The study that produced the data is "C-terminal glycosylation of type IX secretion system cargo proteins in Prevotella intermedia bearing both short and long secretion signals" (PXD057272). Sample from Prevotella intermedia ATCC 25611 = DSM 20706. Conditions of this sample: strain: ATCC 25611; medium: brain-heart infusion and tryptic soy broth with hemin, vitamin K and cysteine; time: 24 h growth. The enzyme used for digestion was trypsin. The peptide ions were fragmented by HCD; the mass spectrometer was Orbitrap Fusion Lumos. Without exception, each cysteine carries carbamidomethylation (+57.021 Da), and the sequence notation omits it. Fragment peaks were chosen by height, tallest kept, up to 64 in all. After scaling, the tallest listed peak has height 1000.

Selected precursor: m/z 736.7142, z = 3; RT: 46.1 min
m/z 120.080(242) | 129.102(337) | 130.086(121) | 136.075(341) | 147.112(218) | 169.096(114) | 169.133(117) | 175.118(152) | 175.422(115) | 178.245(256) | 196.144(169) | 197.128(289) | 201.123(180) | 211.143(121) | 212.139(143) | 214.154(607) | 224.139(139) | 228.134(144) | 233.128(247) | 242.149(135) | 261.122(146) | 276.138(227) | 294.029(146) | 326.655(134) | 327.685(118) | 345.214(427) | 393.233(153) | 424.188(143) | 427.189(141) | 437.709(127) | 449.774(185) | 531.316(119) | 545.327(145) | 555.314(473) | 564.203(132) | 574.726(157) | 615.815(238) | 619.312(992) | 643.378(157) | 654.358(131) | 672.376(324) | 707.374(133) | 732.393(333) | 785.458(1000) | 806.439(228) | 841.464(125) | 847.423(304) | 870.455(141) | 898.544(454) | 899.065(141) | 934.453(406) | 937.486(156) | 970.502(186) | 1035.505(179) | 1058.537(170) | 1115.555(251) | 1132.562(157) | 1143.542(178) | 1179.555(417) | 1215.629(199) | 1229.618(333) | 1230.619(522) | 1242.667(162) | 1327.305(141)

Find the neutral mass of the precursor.
The expression (m/z − 1.00728) × 3 evaluates to 2207.121 Da.

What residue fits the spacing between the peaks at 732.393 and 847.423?
Gap 115.030: aspartate (D), residue mass 115.027.

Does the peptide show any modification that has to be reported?
Yes, modified as follows: oxidation on M1 and oxidation on M18.

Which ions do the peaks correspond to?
[(147.112, "y1 +K"), (619.312, "y5"), (732.393, "y6 +L"), (847.423, "y7 +D"), (934.453, "y8 +S"), (1035.505, "y9 +T"), (1179.555, "y11 +GS"), (276.138, "b2 +M[+15.9949]K"), (672.376, "b6"), (785.458, "b7 +I"), (393.233, "b7^2"), (898.544, "b8 +I"), (449.774, "b8^2"), (129.102, "y1-H2O"), (130.086, "y1-NH3"), (555.314, "y5-CH4SO"), (870.455, "y8-CH4SO"), (1058.537, "y10-CH4SO"), (1115.555, "y11-CH4SO"), (212.139, "b2-CH4SO"), (654.358, "b6-H2O"), (327.685, "b6-H2O^2")]

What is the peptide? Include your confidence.
M[+15.9949]KPLVSIIMGSTSDLPVM[+15.9949]EK (confidence 0.99)

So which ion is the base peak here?
m/z 785.458 represents b7, namely the first 7 residues (MKPLVSI), charge 1+.

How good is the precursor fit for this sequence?
The mass error is -2.0 ppm, as the calculated m/z is 736.7157.

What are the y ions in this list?
y1, y5, y6, y7, y8, y9 and y11.